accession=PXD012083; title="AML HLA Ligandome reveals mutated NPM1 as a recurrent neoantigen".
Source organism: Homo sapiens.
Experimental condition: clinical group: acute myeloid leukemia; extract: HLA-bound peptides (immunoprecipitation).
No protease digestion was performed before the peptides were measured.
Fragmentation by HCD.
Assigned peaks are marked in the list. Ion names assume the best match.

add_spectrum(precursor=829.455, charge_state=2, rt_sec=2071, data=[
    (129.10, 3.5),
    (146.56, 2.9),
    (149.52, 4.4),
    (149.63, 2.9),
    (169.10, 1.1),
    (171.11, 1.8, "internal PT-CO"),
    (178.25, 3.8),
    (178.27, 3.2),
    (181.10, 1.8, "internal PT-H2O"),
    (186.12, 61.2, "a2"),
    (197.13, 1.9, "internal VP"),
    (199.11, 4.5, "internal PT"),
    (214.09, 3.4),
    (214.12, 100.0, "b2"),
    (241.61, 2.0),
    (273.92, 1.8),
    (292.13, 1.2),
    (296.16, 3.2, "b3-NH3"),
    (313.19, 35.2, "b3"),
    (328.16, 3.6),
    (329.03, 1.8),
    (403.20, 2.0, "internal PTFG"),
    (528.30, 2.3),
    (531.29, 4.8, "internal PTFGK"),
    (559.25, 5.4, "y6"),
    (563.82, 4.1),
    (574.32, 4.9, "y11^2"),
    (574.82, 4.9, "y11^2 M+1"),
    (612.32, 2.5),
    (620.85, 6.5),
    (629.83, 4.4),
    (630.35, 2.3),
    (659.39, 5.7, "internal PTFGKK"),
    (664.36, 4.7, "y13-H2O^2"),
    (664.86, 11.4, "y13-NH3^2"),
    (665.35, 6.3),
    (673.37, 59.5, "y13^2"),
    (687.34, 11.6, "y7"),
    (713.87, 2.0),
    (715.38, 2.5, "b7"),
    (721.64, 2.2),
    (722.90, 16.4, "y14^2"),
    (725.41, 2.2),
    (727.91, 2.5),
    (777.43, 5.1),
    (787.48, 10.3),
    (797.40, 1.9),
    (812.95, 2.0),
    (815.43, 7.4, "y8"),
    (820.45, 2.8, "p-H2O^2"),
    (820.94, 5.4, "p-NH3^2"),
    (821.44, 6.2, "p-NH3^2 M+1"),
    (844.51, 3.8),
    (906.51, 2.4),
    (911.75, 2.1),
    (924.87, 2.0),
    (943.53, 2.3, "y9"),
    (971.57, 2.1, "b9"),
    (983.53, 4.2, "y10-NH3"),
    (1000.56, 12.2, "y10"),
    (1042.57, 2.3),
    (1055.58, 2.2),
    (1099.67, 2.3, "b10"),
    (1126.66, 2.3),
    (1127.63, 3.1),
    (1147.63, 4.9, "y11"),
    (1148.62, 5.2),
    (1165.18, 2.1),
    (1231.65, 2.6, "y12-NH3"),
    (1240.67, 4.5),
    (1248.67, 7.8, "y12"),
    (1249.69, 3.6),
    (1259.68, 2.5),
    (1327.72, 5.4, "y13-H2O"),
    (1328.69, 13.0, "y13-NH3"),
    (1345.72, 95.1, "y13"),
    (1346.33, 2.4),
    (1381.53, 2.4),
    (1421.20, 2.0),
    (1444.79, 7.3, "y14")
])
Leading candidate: NVVPTFGKKKGPNANS [0.99]
Bond coverage: 9 of 15
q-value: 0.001
Species: Homo sapiens